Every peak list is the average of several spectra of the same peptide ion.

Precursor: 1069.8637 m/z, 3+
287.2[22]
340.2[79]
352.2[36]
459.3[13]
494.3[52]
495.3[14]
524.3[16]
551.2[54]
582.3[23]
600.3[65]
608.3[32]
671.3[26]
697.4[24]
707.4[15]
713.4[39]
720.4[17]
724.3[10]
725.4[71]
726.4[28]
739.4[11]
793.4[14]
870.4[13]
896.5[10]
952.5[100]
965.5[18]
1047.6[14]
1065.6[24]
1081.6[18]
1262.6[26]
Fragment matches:
- 340.2: b3
- 494.3: b5-H2O
- 495.3: b5-H2O iso1
- 551.2: b6-H2O
- 608.3: b7-H2O
- 697.4: a8
- 707.4: b8-H2O
- 725.4: b8
- 726.4: b8 iso1
- 952.5: b10
- 965.5: y9
- 1047.6: b11-H2O
- 1065.6: b11
- 1262.6: y12
Candidates: {"Q[Gln->pyro-Glu]DLATGGVQVLSSTFLDETPSLAPNGTMVIY": 0.60}

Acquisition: Species sampled: Escherichia coli. Ions fragmented via HCD. Expect fragment mass errors of up to 0.5 m/z.